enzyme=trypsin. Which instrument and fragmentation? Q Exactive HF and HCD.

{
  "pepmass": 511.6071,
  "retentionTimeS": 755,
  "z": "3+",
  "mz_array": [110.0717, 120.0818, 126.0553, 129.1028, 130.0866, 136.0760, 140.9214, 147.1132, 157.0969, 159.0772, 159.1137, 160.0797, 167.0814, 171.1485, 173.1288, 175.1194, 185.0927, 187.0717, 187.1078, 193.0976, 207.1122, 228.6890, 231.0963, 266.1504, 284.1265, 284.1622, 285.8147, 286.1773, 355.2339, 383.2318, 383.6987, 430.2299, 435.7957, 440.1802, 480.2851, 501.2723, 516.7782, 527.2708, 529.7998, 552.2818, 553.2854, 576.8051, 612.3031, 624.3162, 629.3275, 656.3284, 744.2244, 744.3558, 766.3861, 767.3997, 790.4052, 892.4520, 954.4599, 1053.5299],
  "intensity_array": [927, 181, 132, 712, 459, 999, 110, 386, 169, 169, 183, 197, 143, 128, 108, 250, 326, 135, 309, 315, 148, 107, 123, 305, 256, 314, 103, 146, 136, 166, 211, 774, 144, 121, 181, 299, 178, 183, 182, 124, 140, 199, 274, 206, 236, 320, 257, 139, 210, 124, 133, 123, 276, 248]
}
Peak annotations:
110.07: H immonium
430.23: y4
129.10: y1-H2O
130.09: y1-NH3
147.11: y1
284.16: PSV internal
266.15: PSV-H2O internal
501.27: y5
954.46: y9
612.30: y6-NH3
284.13: PGE internal
1053.53: y10
629.33: y6
383.70: y7++
766.39: y7
576.81: y11++
527.27: y10++
480.29: b5
516.78: b10++
383.23: PSVV internal
286.18: SVV internal
Peptide call: PPSVVVTSHQAPGEK
Match confidence: 0.95
Next best: none in contention
Elemental formula: C67H109N19O22
Precursor mass error: +0.0 ppm
Intensity explained: 52%
Backbone bonds with an ion: 8 of 14
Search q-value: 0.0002
Observed mass: 1531.799 Da
Peptide ends: one end was not made by the enzyme
Residues whose order the peaks leave open: P1-V4, T7-S8, P12-E14